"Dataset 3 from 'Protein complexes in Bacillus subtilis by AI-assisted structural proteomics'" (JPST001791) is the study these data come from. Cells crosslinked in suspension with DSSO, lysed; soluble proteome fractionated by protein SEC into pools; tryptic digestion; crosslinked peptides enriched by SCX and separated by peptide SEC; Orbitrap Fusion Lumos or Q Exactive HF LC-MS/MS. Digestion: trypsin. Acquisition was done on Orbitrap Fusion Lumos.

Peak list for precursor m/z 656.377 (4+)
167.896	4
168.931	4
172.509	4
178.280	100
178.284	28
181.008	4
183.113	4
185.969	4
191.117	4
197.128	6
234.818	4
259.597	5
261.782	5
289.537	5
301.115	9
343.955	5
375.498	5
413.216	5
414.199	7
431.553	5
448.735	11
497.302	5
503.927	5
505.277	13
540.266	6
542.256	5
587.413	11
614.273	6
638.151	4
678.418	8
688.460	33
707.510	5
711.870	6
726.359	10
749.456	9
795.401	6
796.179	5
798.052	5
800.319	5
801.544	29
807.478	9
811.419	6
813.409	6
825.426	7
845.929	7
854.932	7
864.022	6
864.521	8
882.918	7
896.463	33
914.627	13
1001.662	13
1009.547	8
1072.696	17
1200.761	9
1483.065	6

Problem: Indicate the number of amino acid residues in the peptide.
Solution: The peptide is 24 residues long.

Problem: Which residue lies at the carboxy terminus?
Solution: Lysine (K)

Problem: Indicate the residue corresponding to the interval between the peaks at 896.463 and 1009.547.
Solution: A residue mass of 113.084, that of leucine or isoleucine (L/I), matches the observed gap of 113.084.

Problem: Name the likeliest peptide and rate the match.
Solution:
  NFDHVIVAIGENIQASILTTLILK [99%]

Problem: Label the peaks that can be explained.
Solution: 301.12 int GEN | 413.22 b(7)²⁺ | 414.20 int IGEN | 448.74 b(8)²⁺ | 505.28 b(9)²⁺ | 587.41 y(5) | 688.46 y(6) | 711.87 b(13)²⁺ | 726.36 b(6) | 749.46 y(21)³⁺ | 801.54 y(7) | 807.48 y(15)²⁺ | 811.42 b(15)²⁺ | 825.43 b(7) | 845.93 b(16)-H2O²⁺ | 854.93 b(16)²⁺ | 864.02 y(16)²⁺ | 864.52 y(16)²⁺+i | 896.46 b(8) | 914.63 y(8) | 1001.66 y(9) | 1009.55 b(9) | 1072.70 y(10) | 1200.76 y(11)

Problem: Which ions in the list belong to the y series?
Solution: y5, y6, y7, y8, y9, y10, y11, y15, y16 and y21.